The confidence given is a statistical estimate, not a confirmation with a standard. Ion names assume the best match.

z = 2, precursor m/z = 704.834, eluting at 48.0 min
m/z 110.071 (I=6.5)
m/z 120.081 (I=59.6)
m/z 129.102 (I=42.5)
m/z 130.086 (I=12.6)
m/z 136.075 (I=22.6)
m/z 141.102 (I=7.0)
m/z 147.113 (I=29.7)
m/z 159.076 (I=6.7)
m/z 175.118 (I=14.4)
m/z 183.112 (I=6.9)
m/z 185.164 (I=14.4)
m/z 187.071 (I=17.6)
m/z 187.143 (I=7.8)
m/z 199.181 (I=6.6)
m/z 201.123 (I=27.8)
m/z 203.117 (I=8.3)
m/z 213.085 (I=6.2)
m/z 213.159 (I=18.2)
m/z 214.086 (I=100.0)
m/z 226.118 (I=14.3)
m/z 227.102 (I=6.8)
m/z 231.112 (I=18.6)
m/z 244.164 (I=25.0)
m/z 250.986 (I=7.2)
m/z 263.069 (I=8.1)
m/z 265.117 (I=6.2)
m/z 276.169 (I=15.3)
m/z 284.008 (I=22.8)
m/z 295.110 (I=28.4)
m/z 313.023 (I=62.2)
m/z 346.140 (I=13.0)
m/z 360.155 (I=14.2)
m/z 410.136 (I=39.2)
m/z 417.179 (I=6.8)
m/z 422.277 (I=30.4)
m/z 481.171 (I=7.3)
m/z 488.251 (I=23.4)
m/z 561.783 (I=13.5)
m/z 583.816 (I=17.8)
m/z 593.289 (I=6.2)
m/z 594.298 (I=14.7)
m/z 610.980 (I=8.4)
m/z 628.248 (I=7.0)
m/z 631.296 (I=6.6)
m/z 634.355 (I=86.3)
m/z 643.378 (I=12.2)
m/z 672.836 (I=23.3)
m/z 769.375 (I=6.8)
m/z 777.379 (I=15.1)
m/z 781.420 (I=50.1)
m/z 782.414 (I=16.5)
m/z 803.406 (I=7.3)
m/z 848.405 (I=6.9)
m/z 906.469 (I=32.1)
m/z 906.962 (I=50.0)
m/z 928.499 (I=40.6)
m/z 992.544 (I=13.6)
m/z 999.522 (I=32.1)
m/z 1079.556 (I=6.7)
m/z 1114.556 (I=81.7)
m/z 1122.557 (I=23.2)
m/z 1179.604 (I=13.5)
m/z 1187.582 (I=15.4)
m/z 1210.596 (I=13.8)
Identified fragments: 147.11 is y1 +K, 422.28 is y3 +FK, 634.36 is y5 +PD, 781.42 is y6 +F, 928.50 is y7 +F, 999.52 is y8 +A, 1114.56 is y9 +D, 631.30 is y10++ +M(+15.99), 295.11 is b2 +FM(+15.99), 410.14 is b3 +D, 481.17 is b4 +A, 628.25 is b5 +F, 129.10 is y1-H2O, 130.09 is y1-NH3, 231.11 is b2-CH4SO, 346.14 is b3-CH4SO, 417.18 is b4-CH4SO, 672.84 is parent-CH4SO++, 360.16 is internal-FPD, 488.25 is internal-PDFK, 120.08 is Imm-F
Putative IDs:
1. FM(+15.99)DAFFPDFKK - almost certain, 99%
PTMs: oxidation on M2
Monoisotopic mass: 1407.6533 Da
Protein match: Thioredoxin domain-containing protein 3 (NME8, Q8N427)
Location: 299-309
Neutral mass: 1407.653 Da
Order not fixed by the main ion series: P7-D8, F9-K10

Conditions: Source species: Homo sapiens. Digested with trypsin. The peptide ions were fragmented by HCD.